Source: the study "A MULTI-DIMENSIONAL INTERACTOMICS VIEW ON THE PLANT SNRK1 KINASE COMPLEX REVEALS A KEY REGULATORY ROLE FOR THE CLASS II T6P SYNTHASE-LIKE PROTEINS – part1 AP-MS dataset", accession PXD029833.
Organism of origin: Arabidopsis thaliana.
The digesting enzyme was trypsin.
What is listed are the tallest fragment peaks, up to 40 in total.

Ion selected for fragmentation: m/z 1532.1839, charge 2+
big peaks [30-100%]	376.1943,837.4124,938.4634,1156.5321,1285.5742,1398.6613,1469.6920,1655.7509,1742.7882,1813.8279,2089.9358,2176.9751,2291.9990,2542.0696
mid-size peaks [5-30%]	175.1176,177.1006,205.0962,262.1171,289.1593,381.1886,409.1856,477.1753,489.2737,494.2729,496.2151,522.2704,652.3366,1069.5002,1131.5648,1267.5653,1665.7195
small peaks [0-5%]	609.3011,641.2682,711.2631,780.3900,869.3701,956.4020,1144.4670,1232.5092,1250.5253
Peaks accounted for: 175.1176 [y1], 289.1593 [y2], 376.1943 [y3], 489.2737 [y4], 652.3366 [y5], 780.3900 [y6], 837.4124 [y7], 938.4634 [y8], 1069.5002 [y9], 1156.5321 [y10], 1285.5742 [y11], 1398.6613 [y12], 1469.6920 [y13], 1655.7509 [y15], 1742.7882 [y16], 1813.8279 [y17], 2089.9358 [y19], 2176.9751 [y20], 2291.9990 [y21], 2542.0696 [y23], 205.0962 [b2], 262.1171 [b3], 409.1856 [b4], 522.2704 [b5], 609.3011 [b6], 1250.5253 [b11], 1267.5653 [y11-18], 869.3701 [b8-18], 956.4020 [b9-18], 1232.5092 [b11-18], 177.1006 [a2], 381.1886 [a4], 494.2729 [a5]
Putative peptide: GFGFISYDSFEASDAAIESMTGQYLSNR (prob. 0.99)
Modified residues: none
Cleavages seen: 24 of 27
Measured neutral mass: 3062.353 Da
Order taken from the database: G1-F2, F10-E11, D14-A15